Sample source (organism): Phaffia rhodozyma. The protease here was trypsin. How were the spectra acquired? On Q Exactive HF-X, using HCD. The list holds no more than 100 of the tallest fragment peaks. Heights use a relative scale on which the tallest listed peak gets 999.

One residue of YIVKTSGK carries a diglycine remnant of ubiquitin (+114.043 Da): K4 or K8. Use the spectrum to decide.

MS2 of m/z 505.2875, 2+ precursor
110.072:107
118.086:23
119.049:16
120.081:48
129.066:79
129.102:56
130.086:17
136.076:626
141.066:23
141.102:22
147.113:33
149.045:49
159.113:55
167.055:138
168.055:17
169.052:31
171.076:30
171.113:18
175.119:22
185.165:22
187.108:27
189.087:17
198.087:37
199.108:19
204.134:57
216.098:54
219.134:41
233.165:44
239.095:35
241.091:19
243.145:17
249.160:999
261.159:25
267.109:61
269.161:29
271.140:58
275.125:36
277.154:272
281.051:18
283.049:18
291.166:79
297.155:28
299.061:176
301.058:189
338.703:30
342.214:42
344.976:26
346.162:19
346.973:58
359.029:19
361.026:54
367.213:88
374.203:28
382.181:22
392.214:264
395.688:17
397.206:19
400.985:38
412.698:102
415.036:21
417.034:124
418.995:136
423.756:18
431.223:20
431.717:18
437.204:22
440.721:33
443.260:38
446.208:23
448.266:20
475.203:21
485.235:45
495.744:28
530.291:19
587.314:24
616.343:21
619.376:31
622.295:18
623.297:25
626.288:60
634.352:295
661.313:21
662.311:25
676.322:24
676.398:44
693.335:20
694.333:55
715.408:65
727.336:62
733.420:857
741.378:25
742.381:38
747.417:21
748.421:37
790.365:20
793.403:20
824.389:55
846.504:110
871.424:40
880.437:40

The site is K4: YIVK[GG]TSGK. K4, not K8, is consistent with y2 at 204.134, y3 at 291.166 and y4 at 392.214.

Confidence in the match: very strong, 99%
Ions assigned: 129.102 y1-H2O; 130.086 y1-NH3; 136.076 imm Y; 147.113 y1; 171.076 TS-H2O internal; 187.108 y2-NH3; 189.087 TS internal; 204.134 y2; 249.160 a2; 277.154 b2; 291.166 y3; 342.214 VK[GG] internal; 367.213 y6²⁺; 374.203 y4-H2O; 392.214 y4; 423.756 y7²⁺; 431.223 K[GG]TS internal; 443.260 VK[GG]T internal; 530.291 VK[GG]TS internal; 616.343 y5-H2O; 634.352 y5; 715.408 y6-H2O; 733.420 y6; 846.504 y7